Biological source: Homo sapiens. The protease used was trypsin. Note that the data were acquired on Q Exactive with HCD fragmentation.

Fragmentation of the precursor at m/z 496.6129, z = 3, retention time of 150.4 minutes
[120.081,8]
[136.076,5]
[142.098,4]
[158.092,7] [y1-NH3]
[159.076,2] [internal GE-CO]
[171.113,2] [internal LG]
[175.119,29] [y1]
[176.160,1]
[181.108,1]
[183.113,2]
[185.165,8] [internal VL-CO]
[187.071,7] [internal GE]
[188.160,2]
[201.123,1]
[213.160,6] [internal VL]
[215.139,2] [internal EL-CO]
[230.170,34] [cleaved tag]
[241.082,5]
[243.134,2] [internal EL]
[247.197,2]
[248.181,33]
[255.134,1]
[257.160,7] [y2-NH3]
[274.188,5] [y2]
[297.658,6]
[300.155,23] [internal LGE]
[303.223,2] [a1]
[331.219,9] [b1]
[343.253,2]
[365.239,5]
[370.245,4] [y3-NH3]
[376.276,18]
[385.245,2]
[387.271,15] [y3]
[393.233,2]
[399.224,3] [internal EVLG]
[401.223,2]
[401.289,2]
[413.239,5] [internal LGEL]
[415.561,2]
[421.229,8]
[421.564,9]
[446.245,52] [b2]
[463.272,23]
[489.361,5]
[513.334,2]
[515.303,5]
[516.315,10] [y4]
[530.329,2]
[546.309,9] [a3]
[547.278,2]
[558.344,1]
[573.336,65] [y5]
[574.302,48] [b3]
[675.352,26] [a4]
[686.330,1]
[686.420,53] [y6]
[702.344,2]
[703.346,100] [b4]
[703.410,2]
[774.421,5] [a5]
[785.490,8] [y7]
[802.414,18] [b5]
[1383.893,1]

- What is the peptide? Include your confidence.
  {"[+229.1629]-TDQEVLGELVR": 0.99}

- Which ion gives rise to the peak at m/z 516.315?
  Assignment for m/z 516.315: y4, i.e. the last 4 residues (ELVR), charge 1+.

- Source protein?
  Growth hormone-regulated TBC protein 1 (GRTP1, Q5TC63), residues 199 to 209.

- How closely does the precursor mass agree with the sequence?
  Referenced to the computed m/z of 496.6137, the error is -1.7 ppm.

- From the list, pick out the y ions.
  y1, y2, y3, y4, y5, y6 and y7.